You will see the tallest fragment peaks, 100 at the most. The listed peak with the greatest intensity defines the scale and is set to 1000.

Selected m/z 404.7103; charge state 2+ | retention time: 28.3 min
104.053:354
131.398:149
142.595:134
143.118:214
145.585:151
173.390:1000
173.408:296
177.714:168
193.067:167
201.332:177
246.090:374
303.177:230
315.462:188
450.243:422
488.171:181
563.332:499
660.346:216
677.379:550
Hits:
1. MNLFGAR (prob. 0.99)
Mods: none
Mass error: -0.1 ppm
Matched intensity: 48%
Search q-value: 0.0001
Protein's organism: Ferrimicrobium acidiphilum
Interpreted peaks: 303.177 [y3]; 450.243 [y4]; 563.332 [y5]; 677.379 [y6]; 246.090 [b2]; 660.346 [y6-17]; 104.053 [M immonium]

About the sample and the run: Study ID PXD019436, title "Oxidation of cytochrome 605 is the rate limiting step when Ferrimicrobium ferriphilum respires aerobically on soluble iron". The material is from Ferrimicrobium acidiphilum DSM 19497. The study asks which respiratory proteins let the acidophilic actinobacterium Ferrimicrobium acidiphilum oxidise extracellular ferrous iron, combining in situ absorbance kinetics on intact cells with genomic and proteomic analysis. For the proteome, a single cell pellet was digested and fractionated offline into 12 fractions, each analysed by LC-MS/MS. Conditions of this sample: run type: fraction series; strain: DSM 19497; material: cells; fraction: basic reverse phase fraction 12. Digestion: trypsin. MS2 spectra: HCD, acquired on Orbitrap Fusion.